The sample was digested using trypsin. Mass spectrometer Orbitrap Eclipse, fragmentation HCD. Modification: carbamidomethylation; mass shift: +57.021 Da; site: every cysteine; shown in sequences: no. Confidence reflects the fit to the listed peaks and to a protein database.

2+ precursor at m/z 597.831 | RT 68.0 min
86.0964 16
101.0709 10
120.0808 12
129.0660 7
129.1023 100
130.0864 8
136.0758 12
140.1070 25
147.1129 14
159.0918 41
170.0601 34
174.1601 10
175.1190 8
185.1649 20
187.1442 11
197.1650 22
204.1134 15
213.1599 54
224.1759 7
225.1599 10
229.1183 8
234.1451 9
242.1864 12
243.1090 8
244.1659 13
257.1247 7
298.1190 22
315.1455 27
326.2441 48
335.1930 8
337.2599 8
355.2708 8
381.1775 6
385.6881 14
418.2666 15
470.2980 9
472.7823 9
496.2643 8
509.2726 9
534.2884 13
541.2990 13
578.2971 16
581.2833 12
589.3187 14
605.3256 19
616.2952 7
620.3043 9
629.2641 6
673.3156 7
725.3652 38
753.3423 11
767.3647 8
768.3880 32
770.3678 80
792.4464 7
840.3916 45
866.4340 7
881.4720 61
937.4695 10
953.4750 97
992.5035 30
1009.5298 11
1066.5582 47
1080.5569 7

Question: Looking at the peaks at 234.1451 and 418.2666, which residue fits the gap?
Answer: The residue matching the gap of 184.1215 is lysine (K) with propionylation, residue mass 184.1212.

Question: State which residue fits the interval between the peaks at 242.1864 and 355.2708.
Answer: Difference 113.0844, in line with leucine or isoleucine (L/I) (residue mass 113.0841).

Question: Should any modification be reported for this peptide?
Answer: Yes, as follows: propionylation on K7.

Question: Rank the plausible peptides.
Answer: KLLDFCK(prop)SK, 0.90

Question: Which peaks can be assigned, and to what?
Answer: 147.1129 y1 +K, 234.1451 y2 +S, 418.2666 y3 +K(prop), 578.2971 y4 +C, 725.3652 y5 +F, 840.3916 y6 +D, 953.4750 y7 +L, 1066.5582 y8 +L, 242.1864 b2 +KL, 355.2708 b3 +L, 470.2980 b4 +D, 129.1023 y1-H2O, 130.0864 y1-NH3, 224.1759 b2-H2O, 225.1599 b2-NH3, 337.2599 b3-H2O, 589.3187 precursor-NH3++, 86.0964 imm. L/I, 120.0808 imm. F

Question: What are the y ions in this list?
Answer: y1, y2, y3, y4, y5, y6, y7 and y8.

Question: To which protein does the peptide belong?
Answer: Aldo-keto reductase family 1 member C1 (AKR1C1, Q04828, Homo sapiens), residues 201 to 209 (other genes whose proteins hold it: 3).

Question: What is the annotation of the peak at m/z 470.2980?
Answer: The peak at m/z 470.2980 is b4: the first 4 residues (KLLD), charge 1+.

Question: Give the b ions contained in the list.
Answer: b2, b3 and b4.